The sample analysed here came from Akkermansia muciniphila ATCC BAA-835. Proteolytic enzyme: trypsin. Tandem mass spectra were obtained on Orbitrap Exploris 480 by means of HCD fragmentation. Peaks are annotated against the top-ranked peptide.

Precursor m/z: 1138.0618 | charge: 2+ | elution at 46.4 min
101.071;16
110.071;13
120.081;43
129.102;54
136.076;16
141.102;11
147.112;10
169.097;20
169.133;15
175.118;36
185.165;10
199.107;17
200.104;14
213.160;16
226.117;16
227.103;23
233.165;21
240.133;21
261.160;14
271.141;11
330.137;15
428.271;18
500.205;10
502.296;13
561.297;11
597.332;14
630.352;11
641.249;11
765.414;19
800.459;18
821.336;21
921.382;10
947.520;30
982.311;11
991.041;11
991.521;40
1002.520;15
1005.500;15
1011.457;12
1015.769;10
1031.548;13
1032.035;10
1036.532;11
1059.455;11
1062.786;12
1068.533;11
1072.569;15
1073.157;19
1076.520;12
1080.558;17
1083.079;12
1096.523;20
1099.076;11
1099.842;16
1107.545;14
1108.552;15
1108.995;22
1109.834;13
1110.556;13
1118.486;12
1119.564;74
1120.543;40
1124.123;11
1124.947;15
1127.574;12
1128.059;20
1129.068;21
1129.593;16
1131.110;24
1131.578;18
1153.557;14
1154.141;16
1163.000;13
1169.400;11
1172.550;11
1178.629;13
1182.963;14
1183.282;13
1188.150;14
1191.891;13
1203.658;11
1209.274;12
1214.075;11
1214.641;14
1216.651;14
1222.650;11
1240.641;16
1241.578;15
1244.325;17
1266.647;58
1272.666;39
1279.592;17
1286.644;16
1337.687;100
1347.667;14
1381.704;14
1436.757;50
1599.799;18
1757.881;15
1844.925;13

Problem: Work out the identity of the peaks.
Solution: 175.118 y1; 502.296 y4; 630.352 y5; 800.459 y7; 947.520 y8; 1119.564 y10; 1266.647 y11; 1337.687 y12; 1436.757 y13; 1599.799 y14; 1757.881 y16; 1844.925 y17; 330.137 b4; 500.205 b6-H2O; 821.336 b9-H2O; 921.382 b10-NH3; 1129.068 p-H2O 2+; 101.071 imm Q; 120.081 imm F; 136.076 imm Y

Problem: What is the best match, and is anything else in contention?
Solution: SGNATSGTYVAFGDFGLQVLDR - fairly high

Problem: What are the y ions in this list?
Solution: y1, y4, y5, y7, y8, y10, y11, y12, y13, y14, y16 and y17.

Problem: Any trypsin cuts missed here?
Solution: None.